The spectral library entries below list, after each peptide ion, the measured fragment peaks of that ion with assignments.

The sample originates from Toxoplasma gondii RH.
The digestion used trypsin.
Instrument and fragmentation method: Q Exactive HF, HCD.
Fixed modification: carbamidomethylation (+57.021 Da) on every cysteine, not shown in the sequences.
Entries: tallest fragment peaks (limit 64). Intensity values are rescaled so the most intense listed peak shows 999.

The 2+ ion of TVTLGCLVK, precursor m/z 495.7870
70.066	42	?
72.082	124	imm(V)
74.061	67	a_1
84.045	27	?
84.082	49	imm(K-NH3)
86.097	185	imm(L/I)
88.040	14	?
99.056	11	?
101.072	98	?
102.056	21	?
110.072	15	?
120.082	49	?
128.108	48	?
129.103	92	y_1-H2O
130.087	33	y_1-NH3
133.043	12	imm(C(cam))
136.077	20	?
147.113	61	y_1
155.119	13	?
173.129	999	a_2
175.120	18	?
186.125	23	?
187.145	73	internal TL-CO
201.124	210	b_2
215.140	29	internal TL
218.060	35	internal GC
240.135	26	?
246.128	11	internal CL-CO
246.182	42	y_2
272.163	12	internal TLG
274.123	20	internal CL
284.161	28	b_3-H2O
302.171	29	b_3
331.144	93	internal LGC
341.183	16	?
353.220	10	?
359.266	37	y_3
414.184	19	?
430.214	18	internal GCLV
432.193	33	internal TLGC
436.257	29	y_8-H2O++
454.266	19	b_5-H2O
456.258	13	?
457.242	12	?
517.286	20	?
519.298	25	y_4
527.264	27	?
545.273	22	?
576.320	135	y_5
616.351	11	?
626.331	23	?
689.404	56	y_6
776.425	12	?
790.453	261	y_7
800.432	14	?
ID confidence: 99%

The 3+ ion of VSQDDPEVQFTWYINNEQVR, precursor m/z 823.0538
170.137	62	?
173.128	96	?
175.119	182	y_1
187.108	75	b_2
187.145	63	?
197.129	64	?
199.108	104	?
200.139	105	?
215.140	297	?
216.098	80	?
220.146	137	?
220.173	999	?
227.102	328	?
228.109	59	?
228.133	111	?
244.094	87	?
249.160	114	?
260.139	55	?
272.167	165	?
274.122	157	?
326.172	162	internal PEV
338.135	74	?
339.137	77	?
346.177	61	?
356.144	129	?
359.170	80	?
402.248	83	y_3
409.207	130	?
410.212	185	?
437.205	212	?
438.204	301	?
444.283	180	?
446.155	84	internal SQDD
454.229	102	internal PEVQ
469.233	54	?
531.293	83	y_4
545.224	106	b_5
551.291	58	?
582.376	67	?
609.318	84	?
645.338	97	y_5
742.346	109	y_6-NH3
759.382	470	y_6
771.322	160	b_7
772.311	58	?
870.384	112	b_8
872.464	395	y_7
904.472	73	?
905.484	83	?
975.521	63	?
976.520	108	?
998.444	104	b_9
1018.503	73	y_8-NH3
1026.433	109	?
1035.522	464	y_8
1089.629	100	?
1097.477	166	?
1210.562	72	?
1218.647	74	?
1221.594	243	y_9
1322.653	151	y_10
1373.632	90	?
1469.714	70	y_11
2097.326	61	?
ID confidence: 99%